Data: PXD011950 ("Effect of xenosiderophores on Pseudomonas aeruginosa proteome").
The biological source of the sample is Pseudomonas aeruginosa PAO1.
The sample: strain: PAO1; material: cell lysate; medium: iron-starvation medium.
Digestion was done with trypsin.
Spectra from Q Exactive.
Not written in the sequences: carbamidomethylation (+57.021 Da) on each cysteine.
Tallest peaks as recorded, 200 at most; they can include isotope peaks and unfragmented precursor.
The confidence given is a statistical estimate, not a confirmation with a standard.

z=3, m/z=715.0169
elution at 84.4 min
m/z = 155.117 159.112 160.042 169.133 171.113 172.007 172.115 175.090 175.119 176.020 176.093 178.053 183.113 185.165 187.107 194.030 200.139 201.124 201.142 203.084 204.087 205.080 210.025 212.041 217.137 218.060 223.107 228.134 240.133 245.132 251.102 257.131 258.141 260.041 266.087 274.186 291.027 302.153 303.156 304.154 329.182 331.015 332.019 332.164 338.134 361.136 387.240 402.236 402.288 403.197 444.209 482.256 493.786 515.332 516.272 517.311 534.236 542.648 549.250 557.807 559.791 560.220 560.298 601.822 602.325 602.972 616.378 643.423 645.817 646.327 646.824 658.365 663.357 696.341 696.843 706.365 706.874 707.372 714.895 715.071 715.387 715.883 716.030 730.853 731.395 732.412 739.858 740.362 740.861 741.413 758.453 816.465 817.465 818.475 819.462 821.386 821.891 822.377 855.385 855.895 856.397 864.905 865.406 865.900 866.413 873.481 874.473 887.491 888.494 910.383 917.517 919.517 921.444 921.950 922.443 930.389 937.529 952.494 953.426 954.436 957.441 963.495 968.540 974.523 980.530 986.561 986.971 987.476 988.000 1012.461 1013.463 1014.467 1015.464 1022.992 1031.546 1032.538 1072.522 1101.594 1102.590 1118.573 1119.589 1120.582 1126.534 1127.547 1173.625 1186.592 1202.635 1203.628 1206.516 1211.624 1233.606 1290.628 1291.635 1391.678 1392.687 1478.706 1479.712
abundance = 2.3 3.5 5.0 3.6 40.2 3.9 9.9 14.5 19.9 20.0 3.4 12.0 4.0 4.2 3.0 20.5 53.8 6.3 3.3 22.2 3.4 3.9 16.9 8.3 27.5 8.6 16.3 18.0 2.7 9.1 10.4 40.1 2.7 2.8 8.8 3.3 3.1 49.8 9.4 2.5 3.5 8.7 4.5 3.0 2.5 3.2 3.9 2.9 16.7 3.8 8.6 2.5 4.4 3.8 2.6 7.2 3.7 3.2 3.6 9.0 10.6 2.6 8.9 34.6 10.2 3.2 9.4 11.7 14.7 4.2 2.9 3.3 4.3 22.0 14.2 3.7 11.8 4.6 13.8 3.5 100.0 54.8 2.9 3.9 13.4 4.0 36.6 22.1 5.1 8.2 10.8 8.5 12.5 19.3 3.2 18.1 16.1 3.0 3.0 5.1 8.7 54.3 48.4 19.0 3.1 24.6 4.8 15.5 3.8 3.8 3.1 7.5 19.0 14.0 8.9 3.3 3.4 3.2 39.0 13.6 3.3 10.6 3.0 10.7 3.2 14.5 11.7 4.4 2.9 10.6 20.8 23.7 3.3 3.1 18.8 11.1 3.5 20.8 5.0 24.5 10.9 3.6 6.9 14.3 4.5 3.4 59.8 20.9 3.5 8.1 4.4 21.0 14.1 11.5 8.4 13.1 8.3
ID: VAMISYSTGDSGSGVDVDKVR
Confidence in the match: secure
Chemical formula: C89H147N25O34S | Monoisotopic mass: 2142.0263 Da | Share of listed intensity explained: 37% | Bonds covered: 17 of 20 | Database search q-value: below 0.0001 | Protein: Phosphate acetyltransferase (pta, Q9I5A5) | Protein positions: 574-594 | Species: Pseudomonas aeruginosa
Peak assignments: 175.119 is y1 +R, 274.186 is y2 +V, 517.311 is y4 +DK, 616.378 is y5 +V, 731.395 is y6 +D, 887.491 is y8 +GV, 974.523 is y9 +S, 1031.546 is y10 +G, 516.272 is y10++, 1118.573 is y11 +S, 559.791 is y11++, 1233.606 is y12 +D, 1290.628 is y13 +G, 645.817 is y13++, 1391.678 is y14 +T, 696.341 is y14++, 1478.706 is y15 +S, 739.858 is y15++, 821.386 is y16++ +Y, 864.905 is y17++ +S, 921.444 is y18++ +I, 986.971 is y19++ +M, 171.113 is b2 +VA, 302.153 is b3 +M, 730.853 is y15-H2O++, 855.895 is y17-H2O++, 856.397 is y17-NH3++, 332.164 is internal MIS, 338.134 is internal SYS, 361.136 is internal STGD, 403.197 is internal AMIS, 172.115 is b2 13C, 303.156 is b3 13C, 560.298 is y11++ 13C, 696.843 is y14++ 13C, 740.362 is y15++ 13C, 740.861 is y15++ 13C2, 821.891 is y16++ 13C, 865.406 is y17++ 13C, 865.900 is y17++ 13C2, 888.494 is y8 13C, 921.950 is y18++ 13C, 922.443 is y18++ 13C2, 987.476 is y19++ 13C, 1291.635 is y13 13C, 1392.687 is y14 13C, 1479.712 is y15 13C